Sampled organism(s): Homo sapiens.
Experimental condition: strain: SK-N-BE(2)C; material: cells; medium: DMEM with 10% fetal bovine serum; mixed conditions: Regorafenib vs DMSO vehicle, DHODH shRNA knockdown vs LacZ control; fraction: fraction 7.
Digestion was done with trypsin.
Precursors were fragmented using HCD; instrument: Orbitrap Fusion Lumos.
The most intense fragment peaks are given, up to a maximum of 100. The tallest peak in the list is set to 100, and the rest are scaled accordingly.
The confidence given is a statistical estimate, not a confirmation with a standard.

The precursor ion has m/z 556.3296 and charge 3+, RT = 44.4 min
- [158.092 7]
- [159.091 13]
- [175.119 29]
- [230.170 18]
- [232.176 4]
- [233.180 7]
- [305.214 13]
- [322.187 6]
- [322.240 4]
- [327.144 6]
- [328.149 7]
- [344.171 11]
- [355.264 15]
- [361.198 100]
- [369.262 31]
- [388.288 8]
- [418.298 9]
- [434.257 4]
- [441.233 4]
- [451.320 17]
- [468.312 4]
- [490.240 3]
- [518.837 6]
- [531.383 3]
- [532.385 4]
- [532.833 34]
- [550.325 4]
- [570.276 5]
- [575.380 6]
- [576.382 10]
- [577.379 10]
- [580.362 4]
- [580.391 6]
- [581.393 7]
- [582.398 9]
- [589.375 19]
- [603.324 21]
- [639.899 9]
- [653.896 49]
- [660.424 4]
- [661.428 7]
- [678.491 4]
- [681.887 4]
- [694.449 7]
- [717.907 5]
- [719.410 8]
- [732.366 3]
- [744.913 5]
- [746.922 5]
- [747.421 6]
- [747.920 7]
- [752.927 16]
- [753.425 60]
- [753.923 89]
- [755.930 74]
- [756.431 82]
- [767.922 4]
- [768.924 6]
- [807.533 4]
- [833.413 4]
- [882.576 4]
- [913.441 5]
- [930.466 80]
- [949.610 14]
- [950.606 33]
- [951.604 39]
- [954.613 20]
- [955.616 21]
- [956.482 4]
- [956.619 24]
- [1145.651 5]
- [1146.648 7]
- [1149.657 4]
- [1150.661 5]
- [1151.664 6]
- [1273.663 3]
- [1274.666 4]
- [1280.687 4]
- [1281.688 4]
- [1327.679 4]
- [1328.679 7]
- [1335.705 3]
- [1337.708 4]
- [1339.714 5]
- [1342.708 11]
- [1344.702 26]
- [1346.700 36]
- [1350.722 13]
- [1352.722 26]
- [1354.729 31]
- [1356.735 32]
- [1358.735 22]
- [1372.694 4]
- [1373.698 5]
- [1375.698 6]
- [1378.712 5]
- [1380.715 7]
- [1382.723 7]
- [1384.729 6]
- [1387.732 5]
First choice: (+304.21)-K(+304.21)PTEIEWR, probability 99%
Modified residues: a TMTpro tag on the N-terminus and a TMTpro tag on K1
Mass error: -1.8 ppm
Bond coverage: 7 of 7
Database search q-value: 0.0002
Protein match: Large ribosomal subunit protein uL24m (MRPL24, Q96A35)
Organism: Homo sapiens
Precursor neutral mass: 1665.967 Da
Peaks accounted for:
361.198 → y2
930.466 → y7
653.896 → b6^2
532.833 → b4^2
369.262 → b1^2
175.119 → y1
603.324 → y4
589.375 → b5^2
159.091 → immonium W
305.214 → tag ion
344.171 → y2-17
328.149 → PTE internal
158.092 → y1-17
570.276 → PTEIE internal
913.441 → y7-17
833.413 → y6
468.312 → b3^2
441.233 → PTEI internal
550.325 → parent-18^3
490.240 → y3
732.366 → y5